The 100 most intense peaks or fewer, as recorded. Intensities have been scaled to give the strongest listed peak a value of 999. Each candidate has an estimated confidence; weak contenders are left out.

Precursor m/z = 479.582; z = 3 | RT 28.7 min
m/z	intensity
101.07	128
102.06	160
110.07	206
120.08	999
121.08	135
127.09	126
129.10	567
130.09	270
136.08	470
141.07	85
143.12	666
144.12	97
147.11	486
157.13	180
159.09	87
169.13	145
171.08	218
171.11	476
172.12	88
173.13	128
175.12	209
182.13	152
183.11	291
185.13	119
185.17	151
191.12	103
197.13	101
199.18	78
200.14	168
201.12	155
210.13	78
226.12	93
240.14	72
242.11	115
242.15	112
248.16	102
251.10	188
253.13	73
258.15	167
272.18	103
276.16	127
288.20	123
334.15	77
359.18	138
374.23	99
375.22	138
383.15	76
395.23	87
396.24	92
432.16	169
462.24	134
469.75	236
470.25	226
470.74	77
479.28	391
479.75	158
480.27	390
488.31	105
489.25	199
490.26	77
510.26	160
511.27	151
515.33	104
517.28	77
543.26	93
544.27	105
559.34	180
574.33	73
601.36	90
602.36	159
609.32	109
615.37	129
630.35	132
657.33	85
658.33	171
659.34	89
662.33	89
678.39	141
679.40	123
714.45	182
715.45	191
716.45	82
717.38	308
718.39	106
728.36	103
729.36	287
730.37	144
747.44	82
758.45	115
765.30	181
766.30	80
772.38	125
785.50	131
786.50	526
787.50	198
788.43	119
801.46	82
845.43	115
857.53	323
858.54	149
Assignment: [Formyl]-EHHFEGIALVEK
Estimated confidence: high
Calculated mass: 1435.7096 Da | Share of listed intensity explained: 23% | Backbone bonds with an ion: 7 of 11 | Precursor neutral mass: 1435.724 Da | Order taken from the database: E1-H3, F4-G6
Fragment assignments:
y1	147.11
y2	276.16
y3	375.22
y4	488.31
y5	559.34
b3	432.16
b6	765.30
b6 2+	383.15
y1-H2O	129.10
y1-NH3	130.09
y2-H2O	258.15
internal GIA	242.15
immonium E	102.06
immonium H	110.07
immonium F	120.08
immonium F isotope	121.08

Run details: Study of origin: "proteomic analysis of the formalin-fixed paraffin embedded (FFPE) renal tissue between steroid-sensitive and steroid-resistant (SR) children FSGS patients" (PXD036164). In terms of species, the sample is from Homo sapiens. Sample details: material: kidney biopsy, formalin-fixed paraffin-embedded; clinical group: focal segmental glomerulosclerosis (children). Cleaved with trypsin. Mass spectrometer Q Exactive HF, fragmentation HCD.